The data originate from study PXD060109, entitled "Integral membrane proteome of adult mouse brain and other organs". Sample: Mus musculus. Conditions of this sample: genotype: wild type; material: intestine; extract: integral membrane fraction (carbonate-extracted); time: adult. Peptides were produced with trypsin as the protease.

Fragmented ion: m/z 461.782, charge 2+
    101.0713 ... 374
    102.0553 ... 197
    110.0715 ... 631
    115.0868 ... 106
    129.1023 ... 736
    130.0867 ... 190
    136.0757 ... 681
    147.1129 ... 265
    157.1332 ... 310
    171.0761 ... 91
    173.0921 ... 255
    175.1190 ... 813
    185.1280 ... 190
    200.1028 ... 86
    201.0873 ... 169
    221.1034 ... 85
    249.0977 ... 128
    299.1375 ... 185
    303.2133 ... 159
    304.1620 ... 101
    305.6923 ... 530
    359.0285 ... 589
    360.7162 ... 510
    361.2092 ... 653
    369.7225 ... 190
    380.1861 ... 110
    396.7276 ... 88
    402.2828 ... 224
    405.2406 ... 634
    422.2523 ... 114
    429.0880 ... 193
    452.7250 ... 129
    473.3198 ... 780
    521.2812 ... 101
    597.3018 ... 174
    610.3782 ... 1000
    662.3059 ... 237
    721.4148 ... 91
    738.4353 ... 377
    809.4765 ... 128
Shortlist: {"LAQHAVKR": 0.99}
PTMs: none
Chemical formula: C40H71N15O10
Monoisotopic mass: 921.5508 Da
Matched intensity: 58%
Bond coverage: 7 of 7
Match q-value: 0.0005
Protein: Dolichyl-diphosphooligosaccharide--protein glycosyltransferase subunit 2 (Rpn2, Q9DBG6)
Protein's organism: Mus musculus
Measured neutral mass: 921.549 Da
Stretches of unproven order: none
Matched peaks:
imm Q	101.0713
imm H	110.0715
a2	157.1332
y1	175.1190
b2	185.1280
int AQ	200.1028
y2	303.2133
y5^2	305.6923
y6-17^2	361.2092
y6^2	369.7225
y7-17^2	396.7276
y3	402.2828
y7^2	405.2406
y4	473.3198
b5	521.2812
y5	610.3782
y6-17	721.4148
y6	738.4353
y7	809.4765